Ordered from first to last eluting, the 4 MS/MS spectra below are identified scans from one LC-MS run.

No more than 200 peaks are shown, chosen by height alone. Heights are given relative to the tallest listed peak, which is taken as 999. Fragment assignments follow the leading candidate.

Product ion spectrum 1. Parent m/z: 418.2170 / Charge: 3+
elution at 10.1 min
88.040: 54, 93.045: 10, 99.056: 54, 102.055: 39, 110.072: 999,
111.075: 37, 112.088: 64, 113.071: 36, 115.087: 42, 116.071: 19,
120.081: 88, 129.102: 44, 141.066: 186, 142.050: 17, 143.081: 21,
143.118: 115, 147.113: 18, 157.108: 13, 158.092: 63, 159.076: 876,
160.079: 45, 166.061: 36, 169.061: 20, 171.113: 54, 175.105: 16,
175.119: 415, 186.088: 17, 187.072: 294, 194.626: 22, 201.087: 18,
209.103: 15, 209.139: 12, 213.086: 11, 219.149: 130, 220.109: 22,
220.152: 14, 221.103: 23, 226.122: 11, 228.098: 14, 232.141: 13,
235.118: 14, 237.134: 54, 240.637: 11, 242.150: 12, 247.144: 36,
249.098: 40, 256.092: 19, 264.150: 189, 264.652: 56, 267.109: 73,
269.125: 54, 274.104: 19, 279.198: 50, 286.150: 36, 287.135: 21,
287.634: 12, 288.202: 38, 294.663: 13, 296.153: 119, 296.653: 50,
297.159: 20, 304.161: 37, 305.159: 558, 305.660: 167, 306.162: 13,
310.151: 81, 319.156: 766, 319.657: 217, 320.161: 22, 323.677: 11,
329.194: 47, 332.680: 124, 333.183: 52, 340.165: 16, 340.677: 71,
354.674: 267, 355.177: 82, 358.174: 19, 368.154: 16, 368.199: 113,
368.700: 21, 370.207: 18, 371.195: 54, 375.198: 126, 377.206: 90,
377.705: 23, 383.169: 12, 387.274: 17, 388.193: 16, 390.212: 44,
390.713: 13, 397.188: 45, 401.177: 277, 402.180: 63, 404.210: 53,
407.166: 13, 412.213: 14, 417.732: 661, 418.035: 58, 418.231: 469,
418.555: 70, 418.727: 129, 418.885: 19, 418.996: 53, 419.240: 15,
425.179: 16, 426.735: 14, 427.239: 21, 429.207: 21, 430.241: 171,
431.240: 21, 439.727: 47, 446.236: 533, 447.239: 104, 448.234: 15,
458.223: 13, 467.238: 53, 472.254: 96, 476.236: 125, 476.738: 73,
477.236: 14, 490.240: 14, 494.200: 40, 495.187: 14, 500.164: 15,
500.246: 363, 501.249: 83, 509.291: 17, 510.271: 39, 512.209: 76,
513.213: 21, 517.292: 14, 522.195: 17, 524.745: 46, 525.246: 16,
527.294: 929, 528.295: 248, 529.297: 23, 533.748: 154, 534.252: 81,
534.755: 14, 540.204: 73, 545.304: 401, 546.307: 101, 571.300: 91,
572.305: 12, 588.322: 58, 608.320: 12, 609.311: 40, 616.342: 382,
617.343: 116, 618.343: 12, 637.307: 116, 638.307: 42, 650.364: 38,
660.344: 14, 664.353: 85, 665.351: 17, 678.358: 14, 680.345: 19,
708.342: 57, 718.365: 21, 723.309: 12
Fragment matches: [(175.119, "y1 +R"), (304.161, "y2 +E"), (375.198, "y3 +A"), (446.236, "y4 +A"), (545.304, "y5 +V"), (616.342, "y6 +A"), (377.206, "y7^2 +H"), (426.735, "y8^2 +V"), (286.150, "b2 +ER"), (401.177, "b3 +D"), (500.246, "b4 +V"), (637.307, "b5 +H"), (319.156, "b5^2"), (708.342, "b6 +A"), (354.674, "b6^2"), (404.210, "b7^2 +V"), (439.727, "b8^2 +A"), (157.108, "y1-H2O"), (158.092, "y1-NH3"), (287.135, "y2-NH3"), (358.174, "y3-NH3"), (429.207, "y4-NH3"), (527.294, "y5-H2O"), (264.150, "y5-H2O^2"), (368.199, "y7-H2O^2"), (269.125, "b2-NH3"), (383.169, "b3-H2O"), (310.151, "b5-H2O^2"), (102.055, "a1"), (472.254, "a4"), (609.311, "a5"), (680.345, "a6"), (412.213, "prec-H2O^3"), (115.087, "internal AA-CO"), (143.081, "internal AA"), (143.118, "internal AV-CO"), (171.113, "internal AV"), (201.087, "internal AE"), (209.103, "internal HA"), (209.139, "internal VH-CO"), (237.134, "internal VH"), (242.150, "internal AVA"), (371.195, "internal VAAE"), (88.040, "D immonium"), (110.072, "H immonium"), (112.088, "R-NH3 immonium"), (111.075, "H immonium+i"), (264.652, "y5-H2O^2+i"), (319.657, "b5^2+i"), (320.161, "b5^2+2i"), (355.177, "b6^2+i"), (368.700, "y7-H2O^2+i"), (377.705, "y7^2+i"), (402.180, "b3+i"), (447.239, "y4+i"), (501.249, "b4+i"), (528.295, "y5-H2O+i"), (529.297, "y5-H2O+2i"), (546.307, "y5+i"), (617.343, "y6+i"), (618.343, "y6+2i"), (638.307, "b5+i")]
Proposed sequence: ERDVHAVAAER [0.98]

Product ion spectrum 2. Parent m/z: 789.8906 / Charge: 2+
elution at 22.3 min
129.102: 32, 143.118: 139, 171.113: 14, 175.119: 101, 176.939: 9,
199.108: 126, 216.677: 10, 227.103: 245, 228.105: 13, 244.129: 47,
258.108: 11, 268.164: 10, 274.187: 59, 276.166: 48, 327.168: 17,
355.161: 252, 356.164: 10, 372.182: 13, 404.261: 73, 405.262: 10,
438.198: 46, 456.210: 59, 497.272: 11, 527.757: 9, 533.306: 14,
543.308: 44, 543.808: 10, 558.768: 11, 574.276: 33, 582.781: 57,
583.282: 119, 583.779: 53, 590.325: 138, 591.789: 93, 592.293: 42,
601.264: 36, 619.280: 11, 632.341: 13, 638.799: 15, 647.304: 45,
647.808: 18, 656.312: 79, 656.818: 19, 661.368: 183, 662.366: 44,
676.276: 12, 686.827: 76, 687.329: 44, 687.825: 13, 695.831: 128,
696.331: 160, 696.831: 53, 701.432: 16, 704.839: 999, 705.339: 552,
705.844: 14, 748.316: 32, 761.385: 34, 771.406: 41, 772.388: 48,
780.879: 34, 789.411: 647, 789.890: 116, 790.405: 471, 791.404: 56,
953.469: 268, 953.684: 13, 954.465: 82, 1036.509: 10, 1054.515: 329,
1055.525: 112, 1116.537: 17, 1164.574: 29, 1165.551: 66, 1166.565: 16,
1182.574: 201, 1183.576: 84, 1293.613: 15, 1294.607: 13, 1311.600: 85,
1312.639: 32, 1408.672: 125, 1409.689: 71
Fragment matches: [(175.119, "y1 +R"), (276.166, "y2 +T"), (404.261, "y3 +K"), (533.306, "y4 +E"), (590.325, "y5 +G"), (661.368, "y6 +A"), (953.469, "y8 +YE"), (1054.515, "y9 +T"), (527.757, "y9^2"), (1182.574, "y10 +Q"), (591.789, "y10^2"), (656.312, "y11^2 +E"), (1408.672, "y12 +P"), (704.839, "y12^2"), (761.385, "y13^2 +L"), (171.113, "b2 +GL"), (268.164, "b3 +P"), (772.388, "y7-H2O"), (1036.509, "y9-H2O"), (1164.574, "y10-H2O"), (1165.551, "y10-NH3"), (582.781, "y10-H2O^2"), (583.282, "y10-NH3^2"), (1293.613, "y11-H2O"), (647.304, "y11-H2O^2"), (695.831, "y12-H2O^2"), (696.331, "y12-NH3^2"), (143.118, "a2"), (780.879, "prec-H2O^2"), (789.890, "prec^2"), (199.108, "internal PE-CO"), (227.103, "internal PE"), (258.108, "internal EQ"), (355.161, "internal PEQ"), (456.210, "internal PEQT"), (748.316, "internal PEQTYE"), (228.105, "internal PE+i"), (356.164, "internal PEQ+i"), (405.262, "y3+i"), (583.779, "y10-NH3^2+i"), (592.293, "y10^2+i"), (647.808, "y11-H2O^2+i"), (656.818, "y11^2+i"), (662.366, "y6+i"), (696.831, "y12-NH3^2+i"), (705.339, "y12^2+i"), (705.844, "y12^2+2i"), (954.465, "y8+i"), (1055.525, "y9+i"), (1183.576, "y10+i"), (1294.607, "y11-H2O+i")]
Proposed sequence: GLPEQTYEAGEKTR [0.99]

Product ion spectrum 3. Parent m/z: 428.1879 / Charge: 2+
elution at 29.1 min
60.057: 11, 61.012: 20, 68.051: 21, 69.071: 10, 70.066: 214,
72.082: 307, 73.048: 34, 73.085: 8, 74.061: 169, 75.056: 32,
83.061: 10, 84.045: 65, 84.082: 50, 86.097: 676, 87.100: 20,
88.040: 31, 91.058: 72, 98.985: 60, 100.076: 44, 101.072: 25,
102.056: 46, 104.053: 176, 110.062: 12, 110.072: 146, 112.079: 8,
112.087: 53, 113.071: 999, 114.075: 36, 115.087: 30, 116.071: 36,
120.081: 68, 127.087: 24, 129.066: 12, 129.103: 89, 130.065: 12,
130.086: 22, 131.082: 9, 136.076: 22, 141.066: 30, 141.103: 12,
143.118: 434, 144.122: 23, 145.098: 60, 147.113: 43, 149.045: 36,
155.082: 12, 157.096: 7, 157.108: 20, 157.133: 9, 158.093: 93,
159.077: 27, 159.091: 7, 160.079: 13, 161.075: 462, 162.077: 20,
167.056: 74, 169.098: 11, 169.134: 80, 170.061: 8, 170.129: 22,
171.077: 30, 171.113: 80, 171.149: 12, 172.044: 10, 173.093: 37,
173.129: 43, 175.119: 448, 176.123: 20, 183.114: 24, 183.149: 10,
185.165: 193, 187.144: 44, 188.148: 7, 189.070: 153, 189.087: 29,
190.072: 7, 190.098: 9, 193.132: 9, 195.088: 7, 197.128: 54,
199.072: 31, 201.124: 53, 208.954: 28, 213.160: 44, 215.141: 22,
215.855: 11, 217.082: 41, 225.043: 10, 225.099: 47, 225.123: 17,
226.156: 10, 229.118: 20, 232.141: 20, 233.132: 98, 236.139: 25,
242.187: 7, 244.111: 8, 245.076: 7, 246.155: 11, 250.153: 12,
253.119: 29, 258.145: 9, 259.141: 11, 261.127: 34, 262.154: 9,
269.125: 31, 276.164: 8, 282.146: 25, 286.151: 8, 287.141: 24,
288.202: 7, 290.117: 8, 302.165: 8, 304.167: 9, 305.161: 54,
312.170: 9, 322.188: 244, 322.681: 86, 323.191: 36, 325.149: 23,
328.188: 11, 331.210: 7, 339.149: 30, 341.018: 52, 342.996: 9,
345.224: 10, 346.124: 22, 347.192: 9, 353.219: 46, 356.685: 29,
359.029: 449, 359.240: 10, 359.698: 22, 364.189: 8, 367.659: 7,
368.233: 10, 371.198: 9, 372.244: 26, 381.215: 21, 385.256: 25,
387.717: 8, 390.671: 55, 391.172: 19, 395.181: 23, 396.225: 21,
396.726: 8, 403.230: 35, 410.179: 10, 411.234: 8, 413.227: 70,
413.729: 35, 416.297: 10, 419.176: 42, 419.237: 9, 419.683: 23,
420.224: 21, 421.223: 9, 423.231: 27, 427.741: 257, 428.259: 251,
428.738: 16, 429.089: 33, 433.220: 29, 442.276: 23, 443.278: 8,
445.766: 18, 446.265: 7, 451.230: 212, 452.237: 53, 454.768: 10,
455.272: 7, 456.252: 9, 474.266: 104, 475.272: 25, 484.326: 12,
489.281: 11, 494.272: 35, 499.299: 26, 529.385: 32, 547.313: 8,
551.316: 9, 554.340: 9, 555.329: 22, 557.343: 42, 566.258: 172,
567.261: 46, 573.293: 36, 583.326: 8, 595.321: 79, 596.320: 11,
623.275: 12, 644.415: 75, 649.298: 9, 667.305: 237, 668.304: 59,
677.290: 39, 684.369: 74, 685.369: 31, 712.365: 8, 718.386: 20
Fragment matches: [(175.119, "y1 +R"), (322.188, "y2 +F"), (451.230, "y3 +E"), (566.258, "y4 +D"), (667.305, "y5 +T"), (189.070, "b2 +GM"), (290.117, "b3 +T"), (157.108, "y1-H2O"), (158.093, "y1-NH3"), (305.161, "y2-NH3"), (433.220, "y3-H2O"), (649.298, "y5-H2O"), (325.149, "y5-H2O^2"), (390.671, "y6-H2O^2"), (161.075, "a2"), (346.124, "internal TDE"), (74.061, "T immonium"), (84.045, "E-H2O immonium"), (88.040, "D immonium"), (102.056, "E immonium"), (104.053, "M immonium"), (112.087, "R-NH3 immonium"), (120.081, "F immonium"), (162.077, "a2+i"), (176.123, "y1+i"), (190.072, "b2+i"), (323.191, "y2+i"), (391.172, "y6-H2O^2+i"), (452.237, "y3+i"), (567.261, "y4+i"), (668.304, "y5+i")]
Proposed sequence: GMTDEFR [0.99]

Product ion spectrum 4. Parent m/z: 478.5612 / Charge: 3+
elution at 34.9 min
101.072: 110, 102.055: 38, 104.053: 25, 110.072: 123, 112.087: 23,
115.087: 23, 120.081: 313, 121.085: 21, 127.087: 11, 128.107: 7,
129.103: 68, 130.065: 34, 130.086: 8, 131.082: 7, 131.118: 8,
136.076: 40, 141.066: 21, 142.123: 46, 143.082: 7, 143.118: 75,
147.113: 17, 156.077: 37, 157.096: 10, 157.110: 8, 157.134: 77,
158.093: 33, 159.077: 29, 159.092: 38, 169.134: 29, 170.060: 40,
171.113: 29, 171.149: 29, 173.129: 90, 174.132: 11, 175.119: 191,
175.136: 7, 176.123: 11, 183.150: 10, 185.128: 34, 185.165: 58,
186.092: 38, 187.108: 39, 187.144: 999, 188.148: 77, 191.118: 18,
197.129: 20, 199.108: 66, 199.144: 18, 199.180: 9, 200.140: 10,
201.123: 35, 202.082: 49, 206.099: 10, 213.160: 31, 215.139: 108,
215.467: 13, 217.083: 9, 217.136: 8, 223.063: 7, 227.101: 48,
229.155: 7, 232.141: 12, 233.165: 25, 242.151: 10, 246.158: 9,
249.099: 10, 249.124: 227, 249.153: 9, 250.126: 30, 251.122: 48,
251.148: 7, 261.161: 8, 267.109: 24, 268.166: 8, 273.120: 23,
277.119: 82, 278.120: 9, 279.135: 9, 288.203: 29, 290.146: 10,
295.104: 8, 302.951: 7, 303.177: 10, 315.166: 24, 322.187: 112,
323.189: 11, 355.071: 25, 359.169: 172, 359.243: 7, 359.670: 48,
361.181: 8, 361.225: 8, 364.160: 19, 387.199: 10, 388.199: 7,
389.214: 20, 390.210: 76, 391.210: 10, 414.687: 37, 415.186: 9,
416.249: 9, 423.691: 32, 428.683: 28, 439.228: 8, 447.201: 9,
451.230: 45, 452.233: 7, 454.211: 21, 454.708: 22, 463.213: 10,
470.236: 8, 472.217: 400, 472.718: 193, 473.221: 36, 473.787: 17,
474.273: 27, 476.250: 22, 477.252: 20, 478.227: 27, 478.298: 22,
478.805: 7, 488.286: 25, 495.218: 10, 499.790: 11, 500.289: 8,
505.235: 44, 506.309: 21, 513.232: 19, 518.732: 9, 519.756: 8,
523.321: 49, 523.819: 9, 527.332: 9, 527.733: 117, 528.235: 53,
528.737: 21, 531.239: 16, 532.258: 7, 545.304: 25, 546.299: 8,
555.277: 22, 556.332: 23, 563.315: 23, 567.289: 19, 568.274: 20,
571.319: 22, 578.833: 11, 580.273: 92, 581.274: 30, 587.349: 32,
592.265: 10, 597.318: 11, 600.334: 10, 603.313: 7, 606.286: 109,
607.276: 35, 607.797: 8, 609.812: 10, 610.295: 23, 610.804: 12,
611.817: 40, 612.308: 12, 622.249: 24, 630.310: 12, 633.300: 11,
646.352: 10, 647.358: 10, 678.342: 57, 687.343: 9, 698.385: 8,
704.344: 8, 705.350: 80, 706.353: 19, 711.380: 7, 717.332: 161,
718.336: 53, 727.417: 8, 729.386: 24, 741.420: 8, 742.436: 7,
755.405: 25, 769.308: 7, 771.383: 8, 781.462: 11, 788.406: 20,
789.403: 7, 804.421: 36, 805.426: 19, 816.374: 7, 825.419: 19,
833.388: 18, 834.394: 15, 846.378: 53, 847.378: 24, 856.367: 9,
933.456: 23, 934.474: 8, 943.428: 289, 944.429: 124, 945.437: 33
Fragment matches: [(175.119, "y1 +R"), (322.187, "y2 +F"), (451.230, "y3 +E"), (580.273, "y4 +E"), (359.169, "y5^2 +H"), (846.378, "y6 +E"), (423.691, "y6^2"), (943.428, "y7 +P"), (472.217, "y7^2"), (215.139, "b2 +TI"), (157.110, "y1-H2O"), (158.093, "y1-NH3"), (414.687, "y6-H2O^2"), (463.213, "y7-H2O^2"), (527.733, "y8-H2O^2"), (197.129, "b2-H2O"), (187.144, "a2"), (199.108, "internal EP-CO"), (227.101, "internal EP"), (233.165, "internal IF-CO"), (249.099, "internal EH-H2O"), (249.124, "internal FE-CO"), (261.161, "internal IF"), (267.109, "internal EH"), (277.119, "internal FE"), (364.160, "internal PEH"), (622.249, "internal PEHEE"), (102.055, "E immonium"), (110.072, "H immonium"), (112.087, "R-NH3 immonium"), (120.081, "F immonium"), (121.085, "F immonium+i"), (176.123, "y1+i"), (188.148, "a2+i"), (250.126, "internal FE-CO+i"), (278.120, "internal FE+i"), (323.189, "y2+i"), (359.670, "y5^2+i"), (415.186, "y6-H2O^2+i"), (452.233, "y3+i"), (472.718, "y7^2+i"), (473.221, "y7^2+2i"), (528.235, "y8-H2O^2+i"), (528.737, "y8-H2O^2+2i"), (581.274, "y4+i"), (847.378, "y6+i"), (944.429, "y7+i"), (945.437, "y7+2i")]
Proposed sequence: TIFEPEHEEFR [0.99]

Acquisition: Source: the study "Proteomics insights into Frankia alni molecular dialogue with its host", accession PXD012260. The sample under study is from Frankia alni ACN14a. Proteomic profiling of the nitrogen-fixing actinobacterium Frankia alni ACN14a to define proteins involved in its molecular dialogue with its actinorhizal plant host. Conditions of this sample: strain: ACN14a. Digested with trypsin. Which instrument? Q Exactive.